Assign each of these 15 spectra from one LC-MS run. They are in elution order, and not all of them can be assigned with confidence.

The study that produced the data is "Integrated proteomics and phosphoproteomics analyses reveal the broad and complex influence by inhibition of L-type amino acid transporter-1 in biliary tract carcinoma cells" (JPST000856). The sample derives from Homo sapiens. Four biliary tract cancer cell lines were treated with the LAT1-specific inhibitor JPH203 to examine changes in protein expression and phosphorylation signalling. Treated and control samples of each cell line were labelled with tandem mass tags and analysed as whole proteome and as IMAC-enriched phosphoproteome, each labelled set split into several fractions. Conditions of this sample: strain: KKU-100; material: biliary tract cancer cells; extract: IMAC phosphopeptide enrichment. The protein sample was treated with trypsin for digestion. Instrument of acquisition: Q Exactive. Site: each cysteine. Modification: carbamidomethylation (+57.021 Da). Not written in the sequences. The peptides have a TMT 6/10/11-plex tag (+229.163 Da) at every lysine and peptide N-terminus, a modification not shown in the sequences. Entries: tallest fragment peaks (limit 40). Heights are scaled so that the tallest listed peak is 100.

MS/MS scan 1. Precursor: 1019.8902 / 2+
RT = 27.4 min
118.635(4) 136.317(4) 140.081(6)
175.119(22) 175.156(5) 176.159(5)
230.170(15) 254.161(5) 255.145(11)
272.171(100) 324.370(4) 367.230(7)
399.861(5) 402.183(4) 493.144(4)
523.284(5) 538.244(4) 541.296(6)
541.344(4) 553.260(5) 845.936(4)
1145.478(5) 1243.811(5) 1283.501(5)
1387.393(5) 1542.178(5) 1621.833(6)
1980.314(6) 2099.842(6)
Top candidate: HSS(ph)PHQS(ph)EDEEDPR
Probability: 70%
Next best: HS(ph)SPHQS(ph)EDEEDPR, probability 15%; anything else, probability 15%
Species: Homo sapiens
Fragment annotation, assuming the first: y1 at 175.12 | cleaved tag at 230.17 | y2-H2O at 254.16 | y2-NH3 at 255.15 | y2 at 272.17 | b1 at 367.23 | b3-H3PO4 at 523.28

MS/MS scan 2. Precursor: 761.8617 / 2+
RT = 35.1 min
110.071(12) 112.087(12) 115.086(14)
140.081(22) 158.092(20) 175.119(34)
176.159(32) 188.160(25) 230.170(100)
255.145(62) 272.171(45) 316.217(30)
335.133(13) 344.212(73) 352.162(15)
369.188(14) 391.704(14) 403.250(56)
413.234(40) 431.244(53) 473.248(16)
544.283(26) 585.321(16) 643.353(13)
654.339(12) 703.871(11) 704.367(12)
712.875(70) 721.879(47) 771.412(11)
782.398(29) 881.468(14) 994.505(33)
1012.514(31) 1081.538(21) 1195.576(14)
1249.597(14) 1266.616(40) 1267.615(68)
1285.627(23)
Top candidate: NSPGS(ph)QVASNPR
Probability: 98%
Molecular formula: C56[13C]4H101N19[15N]O24P; Mass error: -3.4 ppm; Bond coverage: 9 of 11; Species: Homo sapiens
Fragment annotation: imm. R-NH3 at 112.09 | y1-NH3 at 158.09 | y1 at 175.12 | cleaved tag at 230.17 | y2-NH3 at 255.15 | y2 at 272.17 | a1 at 316.22 | b1 at 344.21 | y3-NH3 at 369.19 | a2 at 403.25 | b2-H2O at 413.23 | b2 at 431.24 | y4 at 473.25 | y5 at 544.28 | b4 at 585.32 | y6 at 643.35 | b5-H3PO4 at 654.34 | precursor-H3PO4 2+ at 712.88 | y7 at 771.41 | b6-H3PO4 at 782.40 | b7-H3PO4 at 881.47 | y10-H3PO4 at 994.51 | y11-H3PO4 at 1081.54

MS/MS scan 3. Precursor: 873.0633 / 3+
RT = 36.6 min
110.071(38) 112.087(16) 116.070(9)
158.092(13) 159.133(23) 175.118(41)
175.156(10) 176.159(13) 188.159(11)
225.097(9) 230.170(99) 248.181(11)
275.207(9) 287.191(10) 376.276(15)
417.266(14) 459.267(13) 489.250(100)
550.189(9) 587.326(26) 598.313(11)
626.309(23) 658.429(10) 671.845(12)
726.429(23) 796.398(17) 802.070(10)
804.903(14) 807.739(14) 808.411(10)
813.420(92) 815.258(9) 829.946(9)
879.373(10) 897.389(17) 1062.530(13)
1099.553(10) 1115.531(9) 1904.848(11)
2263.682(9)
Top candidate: GSDHS(ph)SDKSPST(ph)PEQGVQR
Probability: 30%
Next best: GSDHSS(ph)DKSPST(ph)PEQGVQR, probability 20%; GSDHSSDKS(ph)PST(ph)PEQGVQR, probability 10%; GSDHS(ph)SDKS(ph)PSTPEQGVQR, probability 10%; anything else, probability 30%
Fragment annotation, assuming the first: imm. H at 110.07 | imm. R-NH3 at 112.09 | y1-NH3 at 158.09 | y1 at 175.12 | cleaved tag at 230.17 | b1 at 287.19 | y4 at 459.27 | b3 at 489.25 | y5 at 587.33 | a4 at 598.31 | b4 at 626.31 | y7-NH3 at 796.40 | y7 at 813.42 | b7-H3PO4 at 897.39

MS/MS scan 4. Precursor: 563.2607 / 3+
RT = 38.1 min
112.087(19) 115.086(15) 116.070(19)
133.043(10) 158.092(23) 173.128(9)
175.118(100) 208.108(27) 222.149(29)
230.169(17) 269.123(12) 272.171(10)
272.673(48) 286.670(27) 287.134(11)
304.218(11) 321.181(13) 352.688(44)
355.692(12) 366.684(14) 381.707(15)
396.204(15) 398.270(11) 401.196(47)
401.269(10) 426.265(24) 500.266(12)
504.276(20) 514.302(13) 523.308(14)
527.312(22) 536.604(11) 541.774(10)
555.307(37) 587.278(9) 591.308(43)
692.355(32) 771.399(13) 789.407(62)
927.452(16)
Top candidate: GRECS(ph)PTSSLER
Probability: 99%
Molecular formula: C61[13C]4H112N20[15N]O27PS; Mass error: +0.2 ppm; Bond coverage: 8 of 11; Species: Homo sapiens
Fragment annotation: imm. R-NH3 at 112.09 | imm. C(cam) at 133.04 | y1-NH3 at 158.09 | y1 at 175.12 | b2 2+ at 222.15 | cleaved tag at 230.17 | b3 2+ at 286.67 | y2-NH3 at 287.13 | b4 2+ at 366.68 | b5-H3PO4 2+ at 401.20 | b2-NH3 at 426.27 | y4 at 504.28 | b3-NH3 at 555.31 | b9-H3PO4 2+ at 587.28 | y5 at 591.31 | y6 at 692.36 | y7-H2O at 771.40 | y7 at 789.41

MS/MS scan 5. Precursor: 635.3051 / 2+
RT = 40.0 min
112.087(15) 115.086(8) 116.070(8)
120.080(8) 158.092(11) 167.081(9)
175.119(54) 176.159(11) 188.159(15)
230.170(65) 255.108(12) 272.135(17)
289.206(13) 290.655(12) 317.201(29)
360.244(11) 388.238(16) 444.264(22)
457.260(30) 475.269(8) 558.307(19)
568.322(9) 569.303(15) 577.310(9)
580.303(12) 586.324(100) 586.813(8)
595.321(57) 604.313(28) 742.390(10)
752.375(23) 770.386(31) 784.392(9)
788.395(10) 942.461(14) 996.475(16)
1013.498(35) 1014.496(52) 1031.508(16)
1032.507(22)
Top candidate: SASEPS(ph)LNR
Probability: 65%
Next best: SAS(ph)EPSLNR, probability 30%
Species: Homo sapiens
Fragment annotation, assuming the first: imm. R-NH3 at 112.09 | y1-NH3 at 158.09 | y1 at 175.12 | cleaved tag at 230.17 | y2-NH3 at 272.14 | a1 at 289.21 | b1 at 317.20 | a2 at 360.24 | b2 at 388.24 | b3-H2O at 457.26 | b3 at 475.27 | y5-H3PO4 at 568.32 | b4 at 604.31 | b6-H3PO4 at 770.39 | y7-H3PO4 at 784.39

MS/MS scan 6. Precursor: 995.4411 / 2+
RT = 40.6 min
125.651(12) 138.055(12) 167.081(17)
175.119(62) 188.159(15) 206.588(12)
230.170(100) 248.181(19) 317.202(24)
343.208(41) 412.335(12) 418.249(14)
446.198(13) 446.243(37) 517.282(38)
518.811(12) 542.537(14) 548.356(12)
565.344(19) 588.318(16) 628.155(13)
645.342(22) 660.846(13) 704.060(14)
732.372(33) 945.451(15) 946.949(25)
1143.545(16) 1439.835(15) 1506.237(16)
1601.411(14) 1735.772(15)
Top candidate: SEAAGSPDQGSTYS(ph)PAR
Probability: 75%
Next best: SEAAGSPDQGS(ph)TYSPAR, probability 10%; SEAAGSPDQGST(ph)YSPAR, probability 5%
Species: Homo sapiens
Fragment annotation, assuming the first: y1 at 175.12 | cleaved tag at 230.17 | b1 at 317.20 | y3 at 343.21 | a2 at 418.25 | b2 at 446.24 | b3 at 517.28 | b4 at 588.32 | b5 at 645.34 | b6 at 732.37

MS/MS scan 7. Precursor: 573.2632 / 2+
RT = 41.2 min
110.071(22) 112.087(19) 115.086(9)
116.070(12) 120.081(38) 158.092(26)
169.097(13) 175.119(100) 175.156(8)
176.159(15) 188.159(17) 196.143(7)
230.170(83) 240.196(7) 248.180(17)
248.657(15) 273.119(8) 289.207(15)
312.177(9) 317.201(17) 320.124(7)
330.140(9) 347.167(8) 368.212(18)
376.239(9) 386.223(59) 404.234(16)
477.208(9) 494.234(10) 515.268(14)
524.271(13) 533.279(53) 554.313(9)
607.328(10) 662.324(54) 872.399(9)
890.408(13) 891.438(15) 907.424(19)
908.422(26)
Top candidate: SS(ph)PAFGDR
Probability: 99%
Molecular formula: C43[13C]4H74N12[15N]O18P; Mass error: +0.1 ppm; Bond coverage: 5 of 7; Species: Homo sapiens
Fragment annotation: imm. R-NH3 at 112.09 | imm. F at 120.08 | y1-NH3 at 158.09 | int. PA at 169.10 | y1 at 175.12 | cleaved tag at 230.17 | y2-NH3 at 273.12 | a1 at 289.21 | b1 at 317.20 | int. FGD at 320.12 | y3-NH3 at 330.14 | y3 at 347.17 | b2-H3PO4 at 386.22 | y4-NH3 at 477.21 | y4 at 494.23 | precursor-H3PO4 2+ at 524.27 | b4-H3PO4 at 554.31 | y6 at 662.32

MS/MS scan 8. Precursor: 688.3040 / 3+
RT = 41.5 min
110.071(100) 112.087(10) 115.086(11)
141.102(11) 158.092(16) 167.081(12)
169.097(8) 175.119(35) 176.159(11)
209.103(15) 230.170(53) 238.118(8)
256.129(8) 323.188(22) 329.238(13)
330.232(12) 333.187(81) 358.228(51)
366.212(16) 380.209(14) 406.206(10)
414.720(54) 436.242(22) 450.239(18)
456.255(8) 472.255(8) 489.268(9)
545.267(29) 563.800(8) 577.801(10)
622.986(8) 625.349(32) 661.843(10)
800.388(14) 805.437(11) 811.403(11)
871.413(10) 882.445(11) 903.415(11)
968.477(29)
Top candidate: VCRNS(ph)APASVS(ph)PDGTR
Probability: 95%
Molecular formula: C74[13C]4H134N25[15N]O33P2S; Mass error: -0.3 ppm; Bond coverage: 7 of 15; Species: Homo sapiens
Fragment annotation: imm. R-NH3 at 112.09 | int. AP-CO at 141.10 | y1-NH3 at 158.09 | int. AP at 169.10 | y1 at 175.12 | cleaved tag at 230.17 | int. PAS-H2O at 238.12 | int. PAS at 256.13 | b3 2+ at 323.19 | b1 at 329.24 | y3 at 333.19 | b4 2+ at 380.21 | b5-H3PO4 2+ at 414.72 | b6-H3PO4 2+ at 450.24 | b2 at 489.27 | y5 at 545.27 | b9-H3PO4 2+ at 577.80 | y8-H3PO4 at 800.39 | y10-H3PO4 at 968.48

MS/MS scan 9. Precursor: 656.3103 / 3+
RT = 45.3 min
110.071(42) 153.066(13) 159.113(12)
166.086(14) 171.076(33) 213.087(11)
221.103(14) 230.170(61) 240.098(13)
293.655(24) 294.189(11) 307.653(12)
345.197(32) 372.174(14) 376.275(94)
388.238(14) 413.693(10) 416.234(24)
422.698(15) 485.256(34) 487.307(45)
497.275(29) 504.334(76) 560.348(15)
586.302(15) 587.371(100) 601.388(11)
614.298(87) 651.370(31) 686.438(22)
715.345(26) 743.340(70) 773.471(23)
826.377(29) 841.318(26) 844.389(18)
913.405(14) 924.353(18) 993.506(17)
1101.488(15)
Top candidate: DAS(ph)EETSTSVM(ox)QK
Probability: 99%
Molecular formula: C71[13C]8H134N17[15N]2O34PS; Mass error: +4.2 ppm; Bond coverage: 6 of 12; Species: Homo sapiens
Fragment annotation: cleaved tag at 230.17 | b1 at 345.20 | y1 at 376.28 | a2 at 388.24 | b2 at 416.23 | b3-H3PO4 at 485.26 | y2-NH3 at 487.31 | y2 at 504.33 | y3-CH4SO at 587.37 | b4-H3PO4 at 614.30 | y3 at 651.37 | y4-CH4SO at 686.44 | b5-H3PO4 at 743.34 | y5-CH4SO at 773.47 | b5 at 841.32 | b6-H3PO4 at 844.39 | b6-H2O at 924.35

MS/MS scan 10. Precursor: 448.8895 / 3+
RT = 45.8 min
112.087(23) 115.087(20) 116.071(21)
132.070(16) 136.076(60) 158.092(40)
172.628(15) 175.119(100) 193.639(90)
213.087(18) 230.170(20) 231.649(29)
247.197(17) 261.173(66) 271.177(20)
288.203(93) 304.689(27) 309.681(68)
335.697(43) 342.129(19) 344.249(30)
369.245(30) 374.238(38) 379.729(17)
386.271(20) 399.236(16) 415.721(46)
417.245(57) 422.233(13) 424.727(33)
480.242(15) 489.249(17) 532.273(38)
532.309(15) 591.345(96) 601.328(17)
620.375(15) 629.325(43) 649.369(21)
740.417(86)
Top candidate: RYS(ph)PDELR
Probability: 99%
Molecular formula: C52[13C]4H91N15[15N]O20P; Mass error: +2.2 ppm; Bond coverage: 6 of 7; Species: Homo sapiens
Fragment annotation: imm. R-NH3 at 112.09 | imm. Y at 136.08 | y1-NH3 at 158.09 | y1 at 175.12 | b1 2+ at 193.64 | int. PD at 213.09 | cleaved tag at 230.17 | y2-NH3 at 271.18 | y2 at 288.20 | b3-H3PO4 2+ at 309.68 | int. PDE at 342.13 | b1 at 386.27 | y3-H2O at 399.24 | b5-H3PO4 2+ at 415.72 | y3 at 417.25 | b6-H3PO4 2+ at 480.24 | y4 at 532.27 | b2-NH3 at 532.31 | y5 at 629.33

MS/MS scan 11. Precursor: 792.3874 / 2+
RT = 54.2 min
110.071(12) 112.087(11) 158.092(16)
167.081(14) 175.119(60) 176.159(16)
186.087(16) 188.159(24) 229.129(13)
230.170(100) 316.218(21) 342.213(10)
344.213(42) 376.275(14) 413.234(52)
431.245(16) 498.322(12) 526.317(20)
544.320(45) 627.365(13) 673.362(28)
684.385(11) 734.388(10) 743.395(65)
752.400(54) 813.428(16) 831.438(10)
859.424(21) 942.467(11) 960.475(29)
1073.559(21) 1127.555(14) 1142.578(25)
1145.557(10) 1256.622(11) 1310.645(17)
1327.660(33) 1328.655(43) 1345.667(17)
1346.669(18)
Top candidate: NS(ph)LTGEEGQLAR
Probability: 99%
Molecular formula: C59[13C]4H108N18[15N]O26P; Mass error: +3.0 ppm; Bond coverage: 7 of 11; Species: Homo sapiens
Fragment annotation: imm. R-NH3 at 112.09 | y1-NH3 at 158.09 | y1 at 175.12 | int. GQ at 186.09 | y2-NH3 at 229.13 | cleaved tag at 230.17 | a1 at 316.22 | y3-NH3 at 342.21 | b1 at 344.21 | b2-H3PO4 at 413.23 | b3-H3PO4 at 526.32 | y5 at 544.32 | b4-H3PO4 at 627.37 | y6 at 673.36 | b5-H3PO4 at 684.39 | precursor-H3PO4 2+ at 743.40 | b6-H3PO4 at 813.43 | y8 at 859.42 | b7-H3PO4 at 942.47 | y9 at 960.48 | y10 at 1073.56 | b9-H3PO4 at 1127.56 | y11-H3PO4 at 1142.58

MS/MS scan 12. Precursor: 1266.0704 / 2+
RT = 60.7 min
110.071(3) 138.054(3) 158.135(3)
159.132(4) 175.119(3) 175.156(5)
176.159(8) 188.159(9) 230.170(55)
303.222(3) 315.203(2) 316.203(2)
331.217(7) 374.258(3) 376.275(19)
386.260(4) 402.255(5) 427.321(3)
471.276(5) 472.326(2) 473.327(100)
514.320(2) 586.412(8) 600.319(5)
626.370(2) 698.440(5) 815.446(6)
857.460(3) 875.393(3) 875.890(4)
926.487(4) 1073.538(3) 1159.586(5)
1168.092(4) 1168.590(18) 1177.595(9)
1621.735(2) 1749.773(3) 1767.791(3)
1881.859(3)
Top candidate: TAS(ph)ETRSEGSEY(ph)EEIPK
Probability: 50%
Next best: TAS(ph)ETRSEGS(ph)EYEEIPK, probability 35%; anything else, probability 15%
Species: Homo sapiens
Fragment annotation, assuming the first: cleaved tag at 230.17 | a1 at 303.22 | b1 at 331.22 | a2 at 374.26 | y1 at 376.28 | b2 at 402.26 | b3-H3PO4 at 471.28 | y2 at 473.33 | y3 at 586.41 | b4-H3PO4 at 600.32 | b6-H3PO4 at 857.46 | b8-H3PO4 at 1073.54

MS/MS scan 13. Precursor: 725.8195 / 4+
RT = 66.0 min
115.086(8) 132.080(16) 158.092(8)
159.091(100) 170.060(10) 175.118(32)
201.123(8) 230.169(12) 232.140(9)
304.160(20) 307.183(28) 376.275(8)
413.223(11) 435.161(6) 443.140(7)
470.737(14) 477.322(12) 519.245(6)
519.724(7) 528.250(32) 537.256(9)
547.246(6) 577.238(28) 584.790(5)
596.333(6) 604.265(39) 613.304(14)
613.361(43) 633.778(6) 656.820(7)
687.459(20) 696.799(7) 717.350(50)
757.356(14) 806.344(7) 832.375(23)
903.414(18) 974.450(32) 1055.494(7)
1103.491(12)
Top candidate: RSAS(ph)PDDDLGSSNWEAADLGNEER
Probability: 90%
Next best: RS(ph)ASPDDDLGSSNWEAADLGNEER, probability 10%
Molecular formula: C112[13C]4H180N34[15N]O50P; Mass error: +1.0 ppm; Bond coverage: 13 of 23; Species: Homo sapiens
Fragment annotation, assuming the first: y1-NH3 at 158.09 | imm. W at 159.09 | y1 at 175.12 | cleaved tag at 230.17 | y2 at 304.16 | b4-H3PO4 2+ at 307.18 | b6-H3PO4 2+ at 413.22 | int. PDDD at 443.14 | b7-H3PO4 2+ at 470.74 | b7 2+ at 519.72 | b8-H3PO4 2+ at 528.25 | y4 at 547.25 | b8 2+ at 577.24 | b9-H3PO4 2+ at 584.79 | y5 at 604.27 | b10-H3PO4 2+ at 613.30 | b4-H3PO4 at 613.36 | b9 2+ at 633.78 | b11-H3PO4 2+ at 656.82 | b11-H2O 2+ at 696.80 | y6 at 717.35 | b13-H3PO4 2+ at 757.36 | b13 2+ at 806.34 | y7 at 832.38 | y8 at 903.41 | y9 at 974.45 | b8-H3PO4 at 1055.49 | y10 at 1103.49

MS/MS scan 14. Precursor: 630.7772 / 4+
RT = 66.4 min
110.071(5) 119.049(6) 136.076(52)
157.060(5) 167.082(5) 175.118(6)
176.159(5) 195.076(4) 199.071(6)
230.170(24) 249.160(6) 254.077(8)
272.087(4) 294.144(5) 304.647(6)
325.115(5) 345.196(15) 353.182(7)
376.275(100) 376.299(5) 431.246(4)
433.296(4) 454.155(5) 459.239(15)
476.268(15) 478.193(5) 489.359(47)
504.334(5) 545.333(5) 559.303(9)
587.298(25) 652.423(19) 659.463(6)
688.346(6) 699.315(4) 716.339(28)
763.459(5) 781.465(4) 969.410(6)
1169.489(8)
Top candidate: DNQES(ph)S(ph)DAELSSSEYIK
Probability: 20%
Next best: DNQESS(ph)DAELS(ph)SSEYIK, probability 15%; DNQES(ph)SDAELS(ph)SSEYIK, probability 15%; DNQESS(ph)DAELSS(ph)SEYIK, probability 10%; anything else, probability 40%
Fragment annotation, assuming the first: imm. Y at 136.08 | cleaved tag at 230.17 | b1 at 345.20 | y1 at 376.28 | a2 at 431.25 | b2 at 459.24 | y2 at 489.36 | a3 at 559.30 | b3 at 587.30 | y3 at 652.42 | a4 at 688.35 | b4-NH3 at 699.32 | b4 at 716.34 | y4-H2O at 763.46 | y4 at 781.47

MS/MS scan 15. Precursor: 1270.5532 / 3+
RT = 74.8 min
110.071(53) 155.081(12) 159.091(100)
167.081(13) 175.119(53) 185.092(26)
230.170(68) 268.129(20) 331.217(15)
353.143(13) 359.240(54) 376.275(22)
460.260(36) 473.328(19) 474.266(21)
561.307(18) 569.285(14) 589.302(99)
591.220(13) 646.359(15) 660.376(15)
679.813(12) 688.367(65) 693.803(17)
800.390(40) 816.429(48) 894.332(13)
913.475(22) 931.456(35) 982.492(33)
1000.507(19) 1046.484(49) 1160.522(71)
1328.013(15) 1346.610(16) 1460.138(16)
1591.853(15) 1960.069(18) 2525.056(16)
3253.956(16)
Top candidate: TEEVQDDNWGETTTAITGTS(ph)EHSIS(ph)QEDIAR
Probability: 20%
Next best: TEEVQDDNWGETTTAIT(ph)GTSEHSIS(ph)QEDIAR, probability 15%; TEEVQDDNWGET(ph)TTAITGTSEHSIS(ph)QEDIAR, probability 15%; TEEVQDDNWGETT(ph)TAITGTSEHSIS(ph)QEDIAR, probability 15%; anything else, probability 35%
Fragment annotation, assuming the first: imm. H at 110.07 | imm. W at 159.09 | y1 at 175.12 | cleaved tag at 230.17 | b1 at 331.22 | y3 at 359.24 | b2 at 460.26 | y4 at 474.27 | a3 at 561.31 | y10-H3PO4 2+ at 569.29 | b3 at 589.30 | a4 at 660.38 | b4 at 688.37 | y7-H3PO4 at 800.39 | b5 at 816.43 | y8-H3PO4 at 913.48 | b6 at 931.46 | y9-H3PO4 at 1000.51 | b7 at 1046.48 | b8 at 1160.52 | b9 at 1346.61